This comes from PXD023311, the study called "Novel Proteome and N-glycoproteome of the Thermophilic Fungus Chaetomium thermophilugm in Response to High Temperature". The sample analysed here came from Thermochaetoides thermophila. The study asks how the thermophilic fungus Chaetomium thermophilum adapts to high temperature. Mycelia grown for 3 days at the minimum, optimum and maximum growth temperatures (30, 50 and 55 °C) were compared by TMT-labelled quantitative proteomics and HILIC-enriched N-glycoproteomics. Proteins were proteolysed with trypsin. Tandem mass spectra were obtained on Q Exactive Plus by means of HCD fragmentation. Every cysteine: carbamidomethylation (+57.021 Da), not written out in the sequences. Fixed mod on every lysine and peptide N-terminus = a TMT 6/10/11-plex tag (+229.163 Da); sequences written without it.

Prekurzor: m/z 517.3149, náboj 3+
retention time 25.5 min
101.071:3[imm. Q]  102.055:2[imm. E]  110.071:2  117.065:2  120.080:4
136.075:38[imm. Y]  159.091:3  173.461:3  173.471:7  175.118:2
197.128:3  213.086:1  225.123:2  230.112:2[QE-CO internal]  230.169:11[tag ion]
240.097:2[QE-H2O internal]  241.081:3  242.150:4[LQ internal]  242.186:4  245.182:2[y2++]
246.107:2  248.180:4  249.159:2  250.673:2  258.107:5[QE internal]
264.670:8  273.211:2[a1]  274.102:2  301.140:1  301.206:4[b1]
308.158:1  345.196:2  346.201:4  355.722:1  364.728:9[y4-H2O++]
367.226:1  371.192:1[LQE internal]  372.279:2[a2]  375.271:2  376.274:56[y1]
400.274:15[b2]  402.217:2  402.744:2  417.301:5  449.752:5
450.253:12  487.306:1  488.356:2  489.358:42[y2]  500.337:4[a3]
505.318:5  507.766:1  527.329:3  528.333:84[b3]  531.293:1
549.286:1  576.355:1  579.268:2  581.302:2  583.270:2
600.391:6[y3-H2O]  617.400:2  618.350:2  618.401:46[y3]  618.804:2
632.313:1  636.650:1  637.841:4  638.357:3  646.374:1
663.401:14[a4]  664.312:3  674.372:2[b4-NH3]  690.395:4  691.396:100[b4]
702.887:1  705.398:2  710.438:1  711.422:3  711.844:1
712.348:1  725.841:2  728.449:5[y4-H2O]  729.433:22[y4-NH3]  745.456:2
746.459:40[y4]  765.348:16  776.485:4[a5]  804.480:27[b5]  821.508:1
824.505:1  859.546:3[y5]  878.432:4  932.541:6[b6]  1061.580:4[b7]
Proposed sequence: AVQYLQEIK (prob. 0.99)
Calculated monoisotopic mass: 1548.9281 Da
Intensity explained: 77%
Cleavages seen: 8 of 8
Protein: Elongation factor 2 (CTHT_0033570, G0S5T7)
Species: Chaetomium thermophilum
Observed mass: 1548.923 Da
Residues the ladder does not order: none